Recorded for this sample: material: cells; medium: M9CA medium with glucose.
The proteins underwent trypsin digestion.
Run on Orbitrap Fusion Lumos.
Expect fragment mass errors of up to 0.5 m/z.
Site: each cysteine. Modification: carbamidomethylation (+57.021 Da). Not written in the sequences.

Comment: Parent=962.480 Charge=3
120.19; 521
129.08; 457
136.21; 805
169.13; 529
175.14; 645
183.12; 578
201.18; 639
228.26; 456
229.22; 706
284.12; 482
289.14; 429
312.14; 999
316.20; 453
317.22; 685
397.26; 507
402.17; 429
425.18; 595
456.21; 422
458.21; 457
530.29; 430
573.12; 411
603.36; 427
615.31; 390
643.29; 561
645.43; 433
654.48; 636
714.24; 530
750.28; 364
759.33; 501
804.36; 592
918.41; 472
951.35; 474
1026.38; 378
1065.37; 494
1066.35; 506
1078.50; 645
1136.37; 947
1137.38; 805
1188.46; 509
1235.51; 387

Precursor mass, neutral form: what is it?
With 1.00728 as the proton mass, (m/z − 1.00728) × 3 = 2884.418 Da.

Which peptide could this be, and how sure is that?
[Gln->pyro-Glu]-QAELPASAEFINNPLGTACGFALQLNR (confidence 0.99)

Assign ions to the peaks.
[(175.14, "y1"), (289.14, "y2"), (402.17, "y3"), (530.29, "y4"), (643.29, "y5"), (714.24, "y6"), (918.41, "y8"), (1078.50, "y9"), (654.48, "y12 2+"), (759.33, "y14 2+"), (183.12, "b2"), (312.14, "b3"), (425.18, "b4"), (284.12, "a3"), (120.19, "immonium F")]

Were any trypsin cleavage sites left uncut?
It has none.